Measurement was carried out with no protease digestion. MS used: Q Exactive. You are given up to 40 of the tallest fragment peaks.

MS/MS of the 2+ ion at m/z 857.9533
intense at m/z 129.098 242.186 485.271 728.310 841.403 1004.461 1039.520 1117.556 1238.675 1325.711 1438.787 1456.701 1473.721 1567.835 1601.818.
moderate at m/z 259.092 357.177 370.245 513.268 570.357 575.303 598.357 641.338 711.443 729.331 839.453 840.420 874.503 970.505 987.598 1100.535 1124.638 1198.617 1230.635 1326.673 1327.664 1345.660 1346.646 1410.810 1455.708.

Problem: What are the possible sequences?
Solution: LKQDILYLHNSLEE
Reliability: 99%
Next best: none in contention

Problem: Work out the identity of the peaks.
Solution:
  728.31 y6
  841.40 y7
  1004.46 y8
  1117.56 y9
  1230.64 y10
  1345.66 y11
  1473.72 y12
  1601.82 y13
  242.19 b2
  370.25 b3
  485.27 b4
  598.36 b5
  711.44 b6
  874.50 b7
  987.60 b8
  1124.64 b9
  1238.68 b10
  1325.71 b11
  1438.79 b12
  1567.84 b13
  259.09 y2-H2O
  1100.54 y9-NH3
  1327.66 y11-H2O
  1455.71 y12-H2O
  1456.70 y12-NH3
  570.36 a5
  1410.81 a12
  357.18 int QDI